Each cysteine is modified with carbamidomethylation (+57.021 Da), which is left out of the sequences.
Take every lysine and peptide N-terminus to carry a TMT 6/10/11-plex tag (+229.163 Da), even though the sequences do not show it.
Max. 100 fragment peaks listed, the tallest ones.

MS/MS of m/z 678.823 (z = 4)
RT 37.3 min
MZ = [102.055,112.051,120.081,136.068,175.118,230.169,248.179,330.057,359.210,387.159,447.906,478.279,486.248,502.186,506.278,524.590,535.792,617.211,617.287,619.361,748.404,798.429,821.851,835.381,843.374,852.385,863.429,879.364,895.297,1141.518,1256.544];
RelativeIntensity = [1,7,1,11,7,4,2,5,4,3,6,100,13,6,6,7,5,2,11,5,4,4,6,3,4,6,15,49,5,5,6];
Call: EFLEDYDDDRDDPKYYR - 99%
Calculated mass: 2711.2757 Da | Matched intensity: 85% | From protein: RNA-binding protein 25 (RBM25, P49756) | Protein positions: 498-514 | Protein's organism: Homo sapiens | Order taken from the database: Y6-D7, R10-D11, P13-Y16
Matched peaks: 102.06 immonium E, 120.08 immonium F, 175.12 y1, 230.17 whole tag, 359.21 b1, 387.16 internal DDR, 447.91 y8(3+), 478.28 y5(2+), 486.25 y9(3+), 502.19 internal DDDR, 506.28 b2, 524.59 y10(3+), 535.79 y6(2+), 617.29 y12(3+), 619.36 b3, 748.40 b4, 821.85 b11(2+), 835.38 y11-17(2+), 863.43 b5, 879.36 b12(2+), 1141.52 b7, 1256.54 b8

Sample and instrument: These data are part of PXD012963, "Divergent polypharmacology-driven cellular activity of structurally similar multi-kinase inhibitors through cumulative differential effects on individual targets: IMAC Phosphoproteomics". The material is from Homo sapiens. Sample conditions: strain: NCI-H1155; material: cells; health: lung cancer cell line; dose: 1 µM; time: 3 h; extract: IMAC phosphopeptide enrichment; tmt channels: DMSO vehicle, foretinib, cabozantinib (duplicates each). Proteins were digested with trypsin. Acquisition was done on Q Exactive.